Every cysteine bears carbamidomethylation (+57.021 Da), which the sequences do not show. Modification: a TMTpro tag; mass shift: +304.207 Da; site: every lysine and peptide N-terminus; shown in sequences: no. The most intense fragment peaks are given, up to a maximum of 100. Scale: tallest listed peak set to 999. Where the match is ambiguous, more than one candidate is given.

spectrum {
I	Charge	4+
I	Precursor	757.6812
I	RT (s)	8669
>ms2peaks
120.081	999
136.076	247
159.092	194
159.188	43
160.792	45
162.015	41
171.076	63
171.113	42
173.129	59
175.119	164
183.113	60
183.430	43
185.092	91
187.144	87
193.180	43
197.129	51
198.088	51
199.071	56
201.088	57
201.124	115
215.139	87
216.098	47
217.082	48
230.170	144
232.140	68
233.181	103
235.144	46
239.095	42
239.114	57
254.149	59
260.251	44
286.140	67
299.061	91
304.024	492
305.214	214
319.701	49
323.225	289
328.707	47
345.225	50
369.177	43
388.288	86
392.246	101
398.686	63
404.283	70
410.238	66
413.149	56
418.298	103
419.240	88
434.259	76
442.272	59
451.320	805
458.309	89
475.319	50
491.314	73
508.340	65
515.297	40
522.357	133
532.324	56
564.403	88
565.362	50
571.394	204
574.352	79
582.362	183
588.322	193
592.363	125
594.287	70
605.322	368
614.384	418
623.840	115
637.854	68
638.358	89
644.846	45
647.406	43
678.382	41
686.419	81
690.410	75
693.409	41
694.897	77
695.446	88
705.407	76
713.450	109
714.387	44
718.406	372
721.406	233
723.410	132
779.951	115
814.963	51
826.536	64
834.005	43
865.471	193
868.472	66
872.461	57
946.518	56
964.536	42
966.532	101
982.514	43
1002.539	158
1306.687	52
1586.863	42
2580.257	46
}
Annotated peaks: 120.081 (F immonium), 136.076 (Y immonium), 175.119 (y1), 305.214 (intact tag), 319.701 (b3-H2O 2+), 328.707 (b3 2+), 410.238 (b4 2+), 418.298 (b1), 419.240 (y3), 515.297 (y4-NH3), 532.324 (y4), 588.322 (b8 2+), 623.840 (b9 2+), 834.005 (y16-H2O 2+), 872.461 (b14 2+), 964.536 (b16 2+)
Call: LHTYLAGDAPTLADLAAVTALLLPFR (90%)
Modifications: only the fixed ones
Formula: C135[13C]7H228N32[15N]2O38
Precursor neutral mass: 3026.696 Da
Stretches of unproven order: H2-T3, L5-D8, P10-D14, L15-A16, A17-L22, P24-F25

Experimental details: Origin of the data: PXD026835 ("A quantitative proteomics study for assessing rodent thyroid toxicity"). The sample material stems from Rattus norvegicus. Sample details: strain: Wistar (RjHan:WI), male; material: liver; fraction: 1. Proteins were cut into peptides with trypsin. The fragmentation method was HCD, and the measurements were made on Q Exactive HF.